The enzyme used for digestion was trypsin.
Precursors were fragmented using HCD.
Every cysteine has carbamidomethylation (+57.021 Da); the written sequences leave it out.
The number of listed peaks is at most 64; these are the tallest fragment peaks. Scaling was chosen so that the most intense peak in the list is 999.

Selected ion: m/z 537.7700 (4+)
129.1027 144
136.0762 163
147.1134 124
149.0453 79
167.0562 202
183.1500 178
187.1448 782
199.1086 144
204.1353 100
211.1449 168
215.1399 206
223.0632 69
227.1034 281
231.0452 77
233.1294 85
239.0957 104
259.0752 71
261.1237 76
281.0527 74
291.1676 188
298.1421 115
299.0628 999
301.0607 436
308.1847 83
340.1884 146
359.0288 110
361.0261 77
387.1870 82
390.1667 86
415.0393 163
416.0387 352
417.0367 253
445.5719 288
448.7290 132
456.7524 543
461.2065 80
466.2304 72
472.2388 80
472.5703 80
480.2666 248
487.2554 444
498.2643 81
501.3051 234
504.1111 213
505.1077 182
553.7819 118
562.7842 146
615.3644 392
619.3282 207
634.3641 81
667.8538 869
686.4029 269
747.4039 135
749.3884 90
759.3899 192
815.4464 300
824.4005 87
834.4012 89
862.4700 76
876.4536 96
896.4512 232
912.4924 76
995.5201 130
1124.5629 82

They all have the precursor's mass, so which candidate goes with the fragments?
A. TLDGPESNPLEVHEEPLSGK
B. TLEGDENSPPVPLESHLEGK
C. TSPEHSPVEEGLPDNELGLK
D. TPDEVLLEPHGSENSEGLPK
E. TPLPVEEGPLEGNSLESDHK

TLDGPESNPLEVHEEPLSGK, listed as A.

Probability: 99%
Labelled peaks: y12(2+) at 667.8538 | a2 at 187.1448 | y12(3+) at 445.5719 | y5 at 501.3051 | y8 at 896.4512 | y11(2+) at 619.3282 | b2 at 215.1399 | y7 at 759.3899 | y3 at 291.1676 | internal PLE at 340.1884 | y10(2+) at 562.7842 | y1-18 at 129.1027 | y8(2+) at 448.7290 | y9 at 995.5201 | y1 at 147.1134 | y10-18(2+) at 553.7819 | y2 at 204.1353 | y15-17(2+) at 824.4005 | y10 at 1124.5629 | b4 at 387.1870 | y9(2+) at 498.2643 | b5-18 at 466.2304